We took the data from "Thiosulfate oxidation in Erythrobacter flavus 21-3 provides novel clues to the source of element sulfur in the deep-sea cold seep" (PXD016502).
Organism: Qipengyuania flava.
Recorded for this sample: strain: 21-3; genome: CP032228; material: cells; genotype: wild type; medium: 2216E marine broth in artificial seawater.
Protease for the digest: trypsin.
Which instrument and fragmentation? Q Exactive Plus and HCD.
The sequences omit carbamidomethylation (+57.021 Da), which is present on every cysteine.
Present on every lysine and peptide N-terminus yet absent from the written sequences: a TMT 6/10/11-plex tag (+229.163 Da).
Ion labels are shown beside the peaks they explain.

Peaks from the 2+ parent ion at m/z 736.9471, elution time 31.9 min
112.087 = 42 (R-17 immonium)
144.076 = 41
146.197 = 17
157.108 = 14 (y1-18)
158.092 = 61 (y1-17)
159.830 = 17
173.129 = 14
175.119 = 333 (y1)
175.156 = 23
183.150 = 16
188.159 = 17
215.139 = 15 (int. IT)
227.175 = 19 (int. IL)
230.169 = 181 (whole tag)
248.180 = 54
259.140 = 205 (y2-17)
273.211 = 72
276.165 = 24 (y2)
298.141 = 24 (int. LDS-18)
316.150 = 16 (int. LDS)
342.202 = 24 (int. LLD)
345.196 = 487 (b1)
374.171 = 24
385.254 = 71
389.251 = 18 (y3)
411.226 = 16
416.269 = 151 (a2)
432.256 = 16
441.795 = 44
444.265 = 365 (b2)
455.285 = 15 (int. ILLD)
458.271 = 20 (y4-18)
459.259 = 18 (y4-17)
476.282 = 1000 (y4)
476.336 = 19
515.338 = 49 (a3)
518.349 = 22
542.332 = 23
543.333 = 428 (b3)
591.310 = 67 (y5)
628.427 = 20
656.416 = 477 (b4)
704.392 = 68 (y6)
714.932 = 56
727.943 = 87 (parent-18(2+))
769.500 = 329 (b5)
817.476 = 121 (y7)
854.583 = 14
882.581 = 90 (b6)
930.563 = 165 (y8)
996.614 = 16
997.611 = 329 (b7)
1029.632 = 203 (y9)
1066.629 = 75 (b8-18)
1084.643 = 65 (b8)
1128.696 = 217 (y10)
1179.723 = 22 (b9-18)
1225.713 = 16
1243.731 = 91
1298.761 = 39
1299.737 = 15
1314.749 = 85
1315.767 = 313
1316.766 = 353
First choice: DVVILLDSITR
Assignment confidence: 99%
Not ruled out: none found
Chemical formula: C63[13C]4H118N15[15N]O20; Precursor error: -1.1 ppm; Bond coverage: 10 of 10; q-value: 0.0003; Protein match: Transcription termination factor Rho (rho, A0A222ES35); Protein's organism: Qipengyuania flava; Neutral mass: 1471.880 Da; Stretches of unproven order: none